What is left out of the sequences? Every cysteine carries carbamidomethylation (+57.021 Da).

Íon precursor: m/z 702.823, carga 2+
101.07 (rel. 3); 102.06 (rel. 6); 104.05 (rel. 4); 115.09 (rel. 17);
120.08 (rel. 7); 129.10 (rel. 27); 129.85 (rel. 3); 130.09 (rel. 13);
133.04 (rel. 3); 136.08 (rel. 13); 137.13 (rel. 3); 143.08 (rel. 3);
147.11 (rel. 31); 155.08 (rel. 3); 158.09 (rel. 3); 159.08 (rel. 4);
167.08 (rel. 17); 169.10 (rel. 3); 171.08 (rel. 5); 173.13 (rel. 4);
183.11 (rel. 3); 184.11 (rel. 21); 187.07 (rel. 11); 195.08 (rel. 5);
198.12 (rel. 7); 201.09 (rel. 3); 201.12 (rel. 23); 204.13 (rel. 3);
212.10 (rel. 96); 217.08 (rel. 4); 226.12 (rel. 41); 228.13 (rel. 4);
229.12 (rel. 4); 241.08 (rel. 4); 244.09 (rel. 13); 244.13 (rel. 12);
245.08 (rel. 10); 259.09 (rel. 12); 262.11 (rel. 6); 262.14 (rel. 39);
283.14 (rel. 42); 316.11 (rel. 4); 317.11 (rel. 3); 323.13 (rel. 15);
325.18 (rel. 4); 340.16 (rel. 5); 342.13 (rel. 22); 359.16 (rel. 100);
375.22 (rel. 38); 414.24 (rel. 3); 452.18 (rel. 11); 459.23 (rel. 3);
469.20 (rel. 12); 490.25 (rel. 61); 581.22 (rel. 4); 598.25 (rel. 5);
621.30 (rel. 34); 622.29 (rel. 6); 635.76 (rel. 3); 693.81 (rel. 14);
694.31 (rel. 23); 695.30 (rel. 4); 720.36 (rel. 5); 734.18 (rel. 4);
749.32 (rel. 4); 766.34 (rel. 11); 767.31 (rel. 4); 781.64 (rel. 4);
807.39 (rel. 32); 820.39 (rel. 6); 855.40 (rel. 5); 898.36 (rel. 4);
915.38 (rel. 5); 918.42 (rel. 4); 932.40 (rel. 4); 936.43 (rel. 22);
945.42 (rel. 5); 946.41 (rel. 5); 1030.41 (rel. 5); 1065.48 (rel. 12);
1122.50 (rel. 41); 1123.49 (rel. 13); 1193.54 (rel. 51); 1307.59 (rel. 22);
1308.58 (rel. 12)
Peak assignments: 147.11 (y1) | 262.14 (y2) | 375.22 (y3) | 490.25 (y4) | 621.30 (y5) | 720.36 (y6) | 807.39 (y7) | 936.43 (y8) | 1065.48 (y9) | 1122.50 (y10) | 1193.54 (y11) | 1307.59 (y12) | 212.10 (b2) | 283.14 (b3) | 340.16 (b4) | 469.20 (b5) | 598.25 (b6) | 915.38 (b9) | 1030.41 (b10) | 129.10 (y1-H2O) | 130.09 (y1-NH3) | 244.13 (y2-H2O) | 918.42 (y8-H2O) | 195.08 (b2-NH3) | 323.13 (b4-NH3) | 452.18 (b5-NH3) | 581.22 (b6-NH3) | 766.34 (b8-H2O) | 767.31 (b8-NH3) | 898.36 (b9-NH3) | 184.11 (a2) | 693.81 (precursor-H2O 2+) | 694.31 (precursor-NH3 2+) | 159.08 (int(GE-CO)) | 187.07 (int(GE)) | 201.12 (int(N(+0.98)L-CO)) | 217.08 (int(ES)) | 229.12 (int(N(+0.98)L)) | 241.08 (int(EE-H2O)) | 259.09 (int(EE)) | 316.11 (int(GEE)) | 459.23 (int(VMN(+0.98)L)) | 102.06 (E immonium) | 104.05 (M immonium)
Suggested sequence: PNAGEESVMN(+0.98)LDK [0.99]
Elemental formula: C57H93N15O24S; Bonds covered: 12 of 12; Protein: Succinate dehydrogenase [ubiquinone] flavoprotein subunit, mitochondrial (SDHA, P31040)

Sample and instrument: Material from Homo sapiens was analysed. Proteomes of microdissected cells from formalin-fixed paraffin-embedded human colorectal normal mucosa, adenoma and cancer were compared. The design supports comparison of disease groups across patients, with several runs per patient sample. Sample details: material: colorectal tissue, microdissected cells (FFPE); clinical group: adenoma. The proteins were cleaved with trypsin. Fragmented by HCD.